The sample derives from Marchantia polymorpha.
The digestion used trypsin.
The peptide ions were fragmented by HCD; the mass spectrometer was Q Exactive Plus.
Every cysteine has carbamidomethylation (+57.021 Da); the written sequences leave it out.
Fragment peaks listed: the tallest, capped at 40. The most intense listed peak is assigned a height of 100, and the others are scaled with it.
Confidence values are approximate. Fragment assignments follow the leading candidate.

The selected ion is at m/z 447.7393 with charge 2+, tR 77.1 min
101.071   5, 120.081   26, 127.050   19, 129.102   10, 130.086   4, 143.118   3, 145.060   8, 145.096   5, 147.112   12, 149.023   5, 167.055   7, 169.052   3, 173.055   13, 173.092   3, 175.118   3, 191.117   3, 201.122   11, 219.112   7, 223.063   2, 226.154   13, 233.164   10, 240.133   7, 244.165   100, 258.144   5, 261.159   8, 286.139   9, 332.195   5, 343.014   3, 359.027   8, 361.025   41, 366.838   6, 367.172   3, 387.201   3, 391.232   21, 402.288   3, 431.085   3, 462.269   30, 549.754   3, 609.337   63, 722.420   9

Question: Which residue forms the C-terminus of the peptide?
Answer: Residue: lysine (K).

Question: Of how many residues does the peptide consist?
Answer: Number of residues: 8.

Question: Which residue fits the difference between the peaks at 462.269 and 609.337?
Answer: The gap is 147.068, which matches phenylalanine (F), residue mass 147.068.

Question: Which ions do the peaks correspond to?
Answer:
147.112	y1 +K
244.165	y2 +P
391.232	y3 +F
462.269	y4 +A
609.337	y5 +F
722.420	y6 +I
173.055	b2 +GD
286.139	b3 +I
129.102	y1-H2O
130.086	y1-NH3
226.154	y2-H2O
145.060	a2
258.144	a3
191.117	internal FA-CO
219.112	internal FA
233.164	internal IF-CO
261.159	internal IF
332.195	internal IFA
120.081	Imm-F

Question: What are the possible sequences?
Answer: {"GDIFAFPK": 0.99}

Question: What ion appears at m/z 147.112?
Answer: The m/z 147.112 peak is y1, meaning the last residue (K), charge 1+.

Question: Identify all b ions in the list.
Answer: b2 and b3.